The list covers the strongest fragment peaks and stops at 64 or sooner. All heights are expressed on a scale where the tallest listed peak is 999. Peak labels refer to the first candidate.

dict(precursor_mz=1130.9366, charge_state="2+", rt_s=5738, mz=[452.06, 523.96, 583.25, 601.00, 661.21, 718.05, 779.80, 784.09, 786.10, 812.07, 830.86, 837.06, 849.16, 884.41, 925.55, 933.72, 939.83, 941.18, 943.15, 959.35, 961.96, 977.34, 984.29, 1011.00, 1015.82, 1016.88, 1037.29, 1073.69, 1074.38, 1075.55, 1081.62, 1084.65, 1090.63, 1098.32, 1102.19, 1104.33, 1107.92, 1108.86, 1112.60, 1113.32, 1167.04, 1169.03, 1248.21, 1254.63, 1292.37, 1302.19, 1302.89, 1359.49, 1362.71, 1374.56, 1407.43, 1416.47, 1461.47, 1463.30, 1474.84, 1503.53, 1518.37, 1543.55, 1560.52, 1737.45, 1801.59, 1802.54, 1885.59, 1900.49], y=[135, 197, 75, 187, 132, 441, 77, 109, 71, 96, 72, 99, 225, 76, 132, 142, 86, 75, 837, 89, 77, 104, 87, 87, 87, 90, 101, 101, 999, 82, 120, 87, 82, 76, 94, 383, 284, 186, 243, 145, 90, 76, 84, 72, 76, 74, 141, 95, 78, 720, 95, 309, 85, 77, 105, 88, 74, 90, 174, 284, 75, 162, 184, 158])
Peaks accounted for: {"y4": 523.96, "y5 +H": 661.21, "y6 +G": 718.05, "y7 +M": 849.16, "y8 +Q": 977.34, "y9 +P": 1074.38, "y11 +GC[Nethylmaleimide]": 1359.49, "y12 +G": 1416.47, "y13 +S": 1503.53, "y14 +G": 1560.52, "y16 +PC[Nethylmaleimide]": 1885.59, "y16++": 943.15, "y17++ +F": 1016.88, "b14": 1737.45, "b15 +Y": 1900.49, "b8-H2O": 941.18, "y8-H2O or b8": 959.35, "b12 or y14-NH3": 1543.55, "y9 13C": 1075.55}
Best candidate: C[Nethylmaleimide]FPC[Nethylmaleimide]GSGGC[Nethylmaleimide]PQMGHYADR
ID confidence: 99%
Could also be: none in contention
Mods: N-ethylmaleimide on C1, N-ethylmaleimide on C4 and N-ethylmaleimide on C9
Formula: C95H133N27O30S4
Mass error: -0.4 ppm
Share of listed intensity explained: 45%
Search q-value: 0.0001
Taxon: Mus musculus
Stretches of unproven order: P3-C4, G8-C9, A16-R18

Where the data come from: The protein sample was treated with trypsin for digestion. Mass spectrometer Orbitrap Fusion Lumos, fragmentation CID. Expect fragment mass errors of up to 0.5 m/z.